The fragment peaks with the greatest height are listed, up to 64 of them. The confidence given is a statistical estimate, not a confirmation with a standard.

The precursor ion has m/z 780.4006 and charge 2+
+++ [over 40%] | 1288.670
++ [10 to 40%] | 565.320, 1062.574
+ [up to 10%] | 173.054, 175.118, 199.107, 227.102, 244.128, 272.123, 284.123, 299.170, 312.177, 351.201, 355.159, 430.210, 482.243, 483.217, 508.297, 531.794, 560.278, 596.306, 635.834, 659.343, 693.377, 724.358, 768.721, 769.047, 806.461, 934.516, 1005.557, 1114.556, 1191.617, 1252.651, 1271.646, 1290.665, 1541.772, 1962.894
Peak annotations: 175.118 [y1 +R], 312.177 [y2 +H], 508.297 [y4 +PV], 565.320 [y5 +G], 693.377 [y6 +Q], 806.461 [y7 +L], 934.516 [y8 +Q], 1005.557 [y9 +A], 1062.574 [y10 +G], 531.794 [y10^2+], 1191.617 [y11 +E], 1288.670 [y12 +P], 173.054 [b2 +DG], 272.123 [b3 +V], 1271.646 [y12-NH3], 635.834 [y12-H2O^2+], 244.128 [a3], 199.107 [int PE-CO], 227.102 [int PE], 284.123 [int PEG], 299.170 [int LQG], 355.159 [int PEGA], 483.217 [int PEGAQ], 596.306 [int PEGAQL]
ID: DGVPEGAQLQGPVHR
Certainty: firm, 99%
Alternatives: none in contention
Molecular formula: C66H106N22O22
Calculated monoisotopic mass: 1558.7852 Da
Error: +0.9 ppm
Explained intensity: 89%
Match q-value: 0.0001
Neutral mass: 1558.787 Da
Order taken from the database: D1-G2, P12-V13

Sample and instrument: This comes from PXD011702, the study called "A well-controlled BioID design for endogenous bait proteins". Species: Homo sapiens. The sample: strain: HCT116; material: cells; treatment: doxorubicin and biotin; dose: doxorubicin 1 µM; biotin 50 µM; time: 24 h; medium: McCoy's 5A with dialyzed FBS; extract: streptavidin enrichment of biotinylated proteins. Proteins were proteolysed with trypsin. Data acquired on Q Exactive. Peaks come from MaxQuant's processed lists, in which most multiply charged fragments are given as 1+.